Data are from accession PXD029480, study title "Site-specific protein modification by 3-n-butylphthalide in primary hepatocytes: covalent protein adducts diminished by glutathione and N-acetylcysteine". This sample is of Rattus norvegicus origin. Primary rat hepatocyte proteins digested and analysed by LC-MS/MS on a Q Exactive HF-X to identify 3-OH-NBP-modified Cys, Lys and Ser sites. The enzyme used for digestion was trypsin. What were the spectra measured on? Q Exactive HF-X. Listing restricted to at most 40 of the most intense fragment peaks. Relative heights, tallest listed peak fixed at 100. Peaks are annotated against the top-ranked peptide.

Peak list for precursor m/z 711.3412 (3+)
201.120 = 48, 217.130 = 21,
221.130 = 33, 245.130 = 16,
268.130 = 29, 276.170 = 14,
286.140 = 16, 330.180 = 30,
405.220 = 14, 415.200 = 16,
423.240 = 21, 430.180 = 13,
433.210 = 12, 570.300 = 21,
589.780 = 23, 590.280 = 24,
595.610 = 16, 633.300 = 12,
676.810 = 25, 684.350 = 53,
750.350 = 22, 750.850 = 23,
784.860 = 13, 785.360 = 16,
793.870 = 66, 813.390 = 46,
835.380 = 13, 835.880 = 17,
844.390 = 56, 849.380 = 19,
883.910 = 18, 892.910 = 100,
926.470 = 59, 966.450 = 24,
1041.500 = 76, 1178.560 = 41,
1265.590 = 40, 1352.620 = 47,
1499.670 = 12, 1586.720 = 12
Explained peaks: [(276.170, "y2"), (423.240, "y3"), (570.300, "y4"), (684.350, "y5"), (813.390, "y6"), (926.470, "y7"), (1041.500, "y8"), (1178.560, "y9"), (589.780, "y9 2+"), (1265.590, "y10"), (633.300, "y10 2+"), (1352.620, "y11"), (676.810, "y11 2+"), (1499.670, "y12"), (750.350, "y12 2+"), (1586.720, "y13"), (793.870, "y13 2+"), (844.390, "y14 2+"), (892.910, "y15 2+"), (595.610, "y15 3+"), (966.450, "y16 2+"), (201.120, "b2"), (405.220, "y3-H2O"), (784.860, "y13-H2O 2+"), (785.360, "y13-NH3 2+"), (835.380, "y14-H2O 2+"), (835.880, "y14-NH3 2+"), (883.910, "y15-H2O 2+"), (330.180, "b3-H2O"), (245.130, "internal FP"), (268.130, "internal PTS-H2O"), (286.140, "internal PTS"), (433.210, "internal FPTS"), (590.280, "y9 2+ isotope"), (750.850, "y12 2+ isotope")]
Proposed peptide: VTFPTSFSSHDLENFFTR
Reliability: very strong
Lower-ranked matches: none
Elemental formula: C98H138N24O30; Precursor neutral mass: 2131.002 Da; Peptide ends: one end was not made by the enzyme; Order not shown by the fragments: V1-T2, T17-R18